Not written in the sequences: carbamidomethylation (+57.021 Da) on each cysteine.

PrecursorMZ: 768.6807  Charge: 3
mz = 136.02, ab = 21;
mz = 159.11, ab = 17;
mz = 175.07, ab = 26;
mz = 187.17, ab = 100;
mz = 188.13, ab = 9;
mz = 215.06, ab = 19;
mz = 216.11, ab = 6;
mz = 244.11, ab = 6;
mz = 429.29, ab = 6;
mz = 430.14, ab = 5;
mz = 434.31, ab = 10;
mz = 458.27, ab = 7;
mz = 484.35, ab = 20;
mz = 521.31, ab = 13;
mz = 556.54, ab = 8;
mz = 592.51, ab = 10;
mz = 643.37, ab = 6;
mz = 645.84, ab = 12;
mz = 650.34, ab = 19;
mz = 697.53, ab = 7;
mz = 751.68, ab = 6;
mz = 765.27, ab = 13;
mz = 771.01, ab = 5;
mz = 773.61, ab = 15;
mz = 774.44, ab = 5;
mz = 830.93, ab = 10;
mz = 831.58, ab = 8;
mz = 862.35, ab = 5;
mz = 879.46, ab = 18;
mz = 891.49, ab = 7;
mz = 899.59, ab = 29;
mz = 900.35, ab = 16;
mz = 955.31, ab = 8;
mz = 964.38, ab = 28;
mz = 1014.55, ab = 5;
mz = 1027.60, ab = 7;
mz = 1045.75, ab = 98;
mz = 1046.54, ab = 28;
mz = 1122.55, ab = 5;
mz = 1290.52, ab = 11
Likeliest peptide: TIYEHDRVPAGWNDESGSDR
Assignment confidence: firm, 99%
PTMs: none
Matched intensity: 76%
Backbone bonds with an ion: 14 of 19
Precursor neutral mass: 2303.020 Da
Peak assignments:
ion	m/z
immonium Y	136.02
immonium W	159.11
y1+	175.07
a2+	187.17
b2+	215.06
y4+	434.31
b7++	458.27
y5+	521.31
b9++	556.54
y12++	645.84
y6+	650.34
y18+++	697.53
y7+	765.27
y14++	773.61
y15++	830.93
y8-NH3+	862.35
y8+	879.46
y16++	899.59
b17++ or y17++	964.38
b8+	1014.55
y18++	1045.75
y10+	1122.55
y12+	1290.52

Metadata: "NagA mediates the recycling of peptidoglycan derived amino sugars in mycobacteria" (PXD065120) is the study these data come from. The sample analysed here came from Mycolicibacterium smegmatis. Experimental condition: material: whole cells; medium: Middlebrook 7H9; time: mid-exponential phase (OD600 0.8); genotype: nagA deletion mutant. The proteins underwent trypsin digestion. Acquired on Orbitrap Fusion. The fragment scans are low resolution (about ±0.5 m/z).